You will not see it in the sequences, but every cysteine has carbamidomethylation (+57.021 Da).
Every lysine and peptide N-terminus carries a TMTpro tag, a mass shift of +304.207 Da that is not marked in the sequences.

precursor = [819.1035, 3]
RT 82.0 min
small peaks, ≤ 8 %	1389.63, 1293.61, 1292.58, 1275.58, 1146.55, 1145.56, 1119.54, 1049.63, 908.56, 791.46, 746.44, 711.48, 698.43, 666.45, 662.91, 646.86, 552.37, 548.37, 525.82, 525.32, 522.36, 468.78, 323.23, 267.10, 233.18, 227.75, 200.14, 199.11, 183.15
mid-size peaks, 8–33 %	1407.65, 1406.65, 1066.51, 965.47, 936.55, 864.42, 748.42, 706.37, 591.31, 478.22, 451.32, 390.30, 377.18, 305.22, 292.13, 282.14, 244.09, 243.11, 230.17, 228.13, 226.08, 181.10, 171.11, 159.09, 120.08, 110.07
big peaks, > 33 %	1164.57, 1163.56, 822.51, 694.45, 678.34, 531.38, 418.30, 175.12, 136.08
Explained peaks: b2 531.38; imm(Y) 136.08; y10 13C 1164.57; y10 1163.56; b3 694.45; b1 418.30; y1 175.12; b4 822.51; y6 678.34; b5 936.55; y7 864.42; y12 13C 1407.65; y8 965.47; tag ion 305.22; internal-NE-H2O 226.08; y4 478.22; internal-PT-H2O 181.10; a1 390.30; y9 1066.51; imm(W) 159.09; y12 1406.65; internal-YQ 292.13; internal-NL 228.13; y5 591.31; internal-QN 243.11; internal-PT-CO 171.11; internal-NE 244.09; y3 377.18; y10-NH3 1146.55; b6 1049.63; internal-PT 199.11; internal-NL-CO 200.14; a3 666.45; y11-NH3 1275.58; y12-NH3 1389.63; y10-H2O 1145.56; a5 908.56
Leading candidate: ILYQNLNEPTTWSLTSDR, high, 90%
Mods: only the fixed ones | Theoretical neutral mass: 2454.2715 Da | Bonds covered: 15 of 17 | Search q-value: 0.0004 | Protein match: A-kinase anchor protein 9 (AKAP9, Q99996) | Protein positions: 3459-3476 | Organism: Homo sapiens | Residues the ladder does not order: N7-E8, S16-D17

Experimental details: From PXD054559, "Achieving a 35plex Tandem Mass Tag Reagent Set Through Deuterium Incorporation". The sample was prepared from Homo sapiens. Experimental condition: material: cells. Cleavage enzyme: trypsin. How were the ions fragmented? By HCD.